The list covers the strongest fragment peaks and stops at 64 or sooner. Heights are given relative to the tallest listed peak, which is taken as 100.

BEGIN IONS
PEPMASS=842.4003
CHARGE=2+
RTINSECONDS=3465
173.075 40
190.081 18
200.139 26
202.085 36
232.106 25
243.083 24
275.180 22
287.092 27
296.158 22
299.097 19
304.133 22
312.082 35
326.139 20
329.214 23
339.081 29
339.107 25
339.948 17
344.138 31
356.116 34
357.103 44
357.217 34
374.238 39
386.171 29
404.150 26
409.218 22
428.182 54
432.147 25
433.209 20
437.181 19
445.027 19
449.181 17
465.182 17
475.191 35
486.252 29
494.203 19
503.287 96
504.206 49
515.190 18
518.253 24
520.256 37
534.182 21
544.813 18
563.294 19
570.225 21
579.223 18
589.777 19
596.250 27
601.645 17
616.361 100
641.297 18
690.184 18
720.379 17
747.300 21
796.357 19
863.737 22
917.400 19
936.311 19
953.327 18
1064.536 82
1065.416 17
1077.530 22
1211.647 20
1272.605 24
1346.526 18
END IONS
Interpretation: VGNDSFGNNYIENLK
Conf.: very likely
Precursor error: -2.4 ppm; Explained intensity: 25%; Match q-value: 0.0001; Measured neutral mass: 1682.786 Da
Peak assignments: {"y3-NH3": 357.22, "y3": 374.24, "b4": 386.17, "int GNNY": 449.18, "y4-NH3": 486.25, "y4": 503.29, "y5": 616.36, "y11-NH3^2+": 641.30, "y9": 1064.54}

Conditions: The sample derives from Rattus norvegicus. Sample conditions: strain: Sprague-Dawley; material: liver tissue. The peptides result from digestion with trypsin. Run on impact II.